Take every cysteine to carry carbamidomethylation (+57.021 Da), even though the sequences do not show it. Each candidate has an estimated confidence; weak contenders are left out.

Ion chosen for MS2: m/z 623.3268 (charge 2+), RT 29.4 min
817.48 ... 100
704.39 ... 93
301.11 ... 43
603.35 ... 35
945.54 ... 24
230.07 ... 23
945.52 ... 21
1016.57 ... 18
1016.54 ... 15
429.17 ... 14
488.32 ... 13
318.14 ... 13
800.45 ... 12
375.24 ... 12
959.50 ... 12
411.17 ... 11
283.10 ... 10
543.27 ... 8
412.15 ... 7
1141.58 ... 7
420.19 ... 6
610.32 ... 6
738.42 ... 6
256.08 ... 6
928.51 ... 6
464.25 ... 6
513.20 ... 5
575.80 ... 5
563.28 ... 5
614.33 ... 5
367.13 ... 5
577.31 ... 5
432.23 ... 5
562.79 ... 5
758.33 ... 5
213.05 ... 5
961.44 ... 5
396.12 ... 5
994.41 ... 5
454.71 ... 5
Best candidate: NDAQLTDIVTR
Match confidence: firm, 99%
Calculated monoisotopic mass: 1244.6361 Da | Precursor error: +2.4 ppm | Bond coverage: 7 of 10 | Protein match: Proline--tRNA ligase (proS, Q57DT1) | Neutral mass: 1244.639 Da
Fragment annotation:
mz,ion
817.48,y7
704.39,y6
301.11,b3
603.35,y5
945.54,y8
230.07,b2
1016.57,y9
429.17,b4
488.32,y4
800.45,y7-NH3
375.24,y3
411.17,b4-H2O
283.10,b3-H2O
412.15,b4-NH3
928.51,y8-NH3
758.33,b7
213.05,b2-NH3

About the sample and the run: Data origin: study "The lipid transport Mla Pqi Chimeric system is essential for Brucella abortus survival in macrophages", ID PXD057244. The sample was taken from Brucella abortus. Sample conditions: material: cell lysate; extract: Strep-tag affinity pull-down of MpcA (MagStrep XT beads). Proteins were proteolysed with trypsin. The spectra were recorded on timsTOF Pro.